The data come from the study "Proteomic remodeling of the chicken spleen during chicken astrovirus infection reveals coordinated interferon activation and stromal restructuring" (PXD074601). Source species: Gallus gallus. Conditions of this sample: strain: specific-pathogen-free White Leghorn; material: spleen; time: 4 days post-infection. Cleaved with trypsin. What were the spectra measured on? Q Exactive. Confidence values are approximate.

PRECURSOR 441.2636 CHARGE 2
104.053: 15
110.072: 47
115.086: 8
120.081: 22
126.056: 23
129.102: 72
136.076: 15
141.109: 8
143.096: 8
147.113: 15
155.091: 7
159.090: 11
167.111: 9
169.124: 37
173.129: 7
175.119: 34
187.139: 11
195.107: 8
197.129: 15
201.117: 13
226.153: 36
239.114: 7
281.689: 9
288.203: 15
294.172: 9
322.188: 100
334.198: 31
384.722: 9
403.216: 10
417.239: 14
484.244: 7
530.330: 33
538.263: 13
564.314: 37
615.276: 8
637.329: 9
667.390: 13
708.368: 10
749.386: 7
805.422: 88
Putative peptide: TLHELLR (prob. 90%)
Modified residues: none | Chemical formula: C39H68N12O11 | Bond coverage: 4 of 6 | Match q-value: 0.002 | From protein: Delta-1-pyrroline-5-carboxylate synthase (ALDH18A1, A0A8V0X9K4) | Location: 211-217 | Species: Gallus gallus | Precursor neutral mass: 880.513 Da | Stretches of unproven order: T1-L2, E4-L5
Marked peaks: immonium H 110.072, y1 175.119, b2-H2O 197.129, y2 288.203, y5++ 334.198, y4 530.330, y5 667.390